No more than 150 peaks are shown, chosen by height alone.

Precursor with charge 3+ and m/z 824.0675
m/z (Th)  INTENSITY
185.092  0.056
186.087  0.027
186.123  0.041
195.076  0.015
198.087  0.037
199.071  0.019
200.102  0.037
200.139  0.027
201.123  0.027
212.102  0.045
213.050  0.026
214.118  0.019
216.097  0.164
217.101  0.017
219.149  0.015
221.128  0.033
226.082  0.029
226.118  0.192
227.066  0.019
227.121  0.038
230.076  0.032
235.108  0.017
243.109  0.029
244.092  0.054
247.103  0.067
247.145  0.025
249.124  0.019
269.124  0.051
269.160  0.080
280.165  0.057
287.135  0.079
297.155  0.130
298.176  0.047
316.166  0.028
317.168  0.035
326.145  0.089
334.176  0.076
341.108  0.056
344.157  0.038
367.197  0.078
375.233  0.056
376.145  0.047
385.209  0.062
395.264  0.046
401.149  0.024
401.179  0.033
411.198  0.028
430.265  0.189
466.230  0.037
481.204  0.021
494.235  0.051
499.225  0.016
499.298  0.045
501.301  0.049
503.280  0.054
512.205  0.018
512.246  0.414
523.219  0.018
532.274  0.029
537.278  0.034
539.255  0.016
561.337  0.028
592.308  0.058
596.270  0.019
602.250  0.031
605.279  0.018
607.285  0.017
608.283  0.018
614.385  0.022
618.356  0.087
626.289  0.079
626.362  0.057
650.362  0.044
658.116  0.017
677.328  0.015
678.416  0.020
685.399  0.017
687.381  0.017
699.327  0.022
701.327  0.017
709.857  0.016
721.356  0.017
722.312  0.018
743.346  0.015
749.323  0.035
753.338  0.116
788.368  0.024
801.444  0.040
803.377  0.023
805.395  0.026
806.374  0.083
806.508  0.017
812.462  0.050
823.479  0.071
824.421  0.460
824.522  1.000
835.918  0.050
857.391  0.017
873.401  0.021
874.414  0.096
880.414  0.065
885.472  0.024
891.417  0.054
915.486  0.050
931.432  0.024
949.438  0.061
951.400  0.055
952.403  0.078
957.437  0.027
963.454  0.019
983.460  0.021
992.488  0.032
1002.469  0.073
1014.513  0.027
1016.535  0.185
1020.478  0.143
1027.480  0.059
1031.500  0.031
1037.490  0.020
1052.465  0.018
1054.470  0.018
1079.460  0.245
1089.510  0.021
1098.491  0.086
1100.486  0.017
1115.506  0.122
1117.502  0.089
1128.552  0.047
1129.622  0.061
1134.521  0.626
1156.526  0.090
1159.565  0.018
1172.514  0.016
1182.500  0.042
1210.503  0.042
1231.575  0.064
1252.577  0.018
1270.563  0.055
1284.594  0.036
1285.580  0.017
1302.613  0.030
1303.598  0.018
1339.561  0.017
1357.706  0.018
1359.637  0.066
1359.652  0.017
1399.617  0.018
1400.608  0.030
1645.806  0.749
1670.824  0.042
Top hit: NVSPMGDVPTDTKNEEASVPINR (confidence 0.60); alternatively another sequence or form (confidence 0.40)
Fragment assignments: 186.12 is a2, 214.12 is b2, 499.30 is y4, 512.21 is b5-NH3, 685.40 is y6, 835.92 is y15++, 885.47 is y8, 1014.51 is y9, 1128.55 is y10, 1357.71 is y12, 1670.82 is y15

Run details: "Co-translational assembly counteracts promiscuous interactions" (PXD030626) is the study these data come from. Source organism: Saccharomyces cerevisiae. The sample: material: affinity pull-down eluate. Protease for the digest: trypsin. Measured on Orbitrap Fusion Lumos. These are deconvoluted peaks, so an ion of higher charge, the precursor included, can appear at its 1+ m/z.